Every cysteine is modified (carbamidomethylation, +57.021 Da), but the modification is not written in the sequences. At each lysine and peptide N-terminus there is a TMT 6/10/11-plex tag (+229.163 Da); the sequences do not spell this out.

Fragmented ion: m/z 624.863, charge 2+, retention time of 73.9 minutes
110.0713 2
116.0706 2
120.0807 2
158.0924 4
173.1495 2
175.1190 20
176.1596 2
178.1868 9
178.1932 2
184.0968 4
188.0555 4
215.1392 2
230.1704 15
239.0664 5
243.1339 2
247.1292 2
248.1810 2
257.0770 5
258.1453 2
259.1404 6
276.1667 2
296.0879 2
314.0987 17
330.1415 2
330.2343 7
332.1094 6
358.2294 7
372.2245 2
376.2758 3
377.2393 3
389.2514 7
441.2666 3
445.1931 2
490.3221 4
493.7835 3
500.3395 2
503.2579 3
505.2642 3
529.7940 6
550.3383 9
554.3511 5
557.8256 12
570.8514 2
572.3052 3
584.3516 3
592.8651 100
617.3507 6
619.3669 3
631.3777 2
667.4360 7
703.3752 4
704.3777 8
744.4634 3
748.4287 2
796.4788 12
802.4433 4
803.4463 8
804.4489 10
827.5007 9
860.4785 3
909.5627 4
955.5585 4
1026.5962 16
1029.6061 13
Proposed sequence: QM(+15.99)LLELTR (0.99)
Modified residues: oxidation on M2 | Theoretical neutral mass: 1247.7110 Da | Intensity explained: 53% | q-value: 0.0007 | Protein match: Bcl-2-like protein 13 (BCL2L13, Q9BXK5) | Precursor neutral mass: 1247.711 Da | Residues the ladder does not order: L4-E5
Peak identities:
110.0713 2 none
116.0706 2 none
120.0807 2 none
158.0924 4 y_1-NH3
173.1495 2 none
175.1190 20 y_1
176.1596 2 none
178.1868 9 none
178.1932 2 none
184.0968 4 none
188.0555 4 none
215.1392 2 none
230.1704 15 intact tag
239.0664 5 none
243.1339 2 none
247.1292 2 none
248.1810 2 none
257.0770 5 none
258.1453 2 none
259.1404 6 y_2-NH3
276.1667 2 y_2
296.0879 2 none
314.0987 17 none
330.1415 2 none
330.2343 7 a_1
332.1094 6 none
358.2294 7 b_1
372.2245 2 y_3-NH3
376.2758 3 none
377.2393 3 none
389.2514 7 y_3
441.2666 3 b_2-CH4SO
445.1931 2 none
490.3221 4 none
493.7835 3 none
500.3395 2 none
503.2579 3 none
505.2642 3 b_2
529.7940 6 none
550.3383 9 none
554.3511 5 b_3-CH4SO
557.8256 12 none
570.8514 2 none
572.3052 3 none
584.3516 3 none
592.8651 100 prec-CH4SO^2
617.3507 6 none
619.3669 3 none
631.3777 2 y_5
667.4360 7 b_4-CH4SO
703.3752 4 none
704.3777 8 none
744.4634 3 y_6
748.4287 2 none
796.4788 12 b_5-CH4SO
802.4433 4 none
803.4463 8 none
804.4489 10 none
827.5007 9 y_7-CH4SO
860.4785 3 b_5
909.5627 4 b_6-CH4SO
955.5585 4 b_6-H2O
1026.5962 16 none
1029.6061 13 none

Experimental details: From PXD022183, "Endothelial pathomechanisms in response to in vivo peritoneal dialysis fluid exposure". Sample from Homo sapiens. Micro-dissected arteriolar rings lysed in urea/thiourea/CHAPS buffer, FASP tryptic digestion, TMT 10-plex labelling, pooled, high-pH reverse-phase offline fractionation, low-pH nano-LC-MS/MS with data-dependent top-15 HCD on Orbitrap. The sample was digested using trypsin. Instrument = Q Exactive; fragmentation = HCD.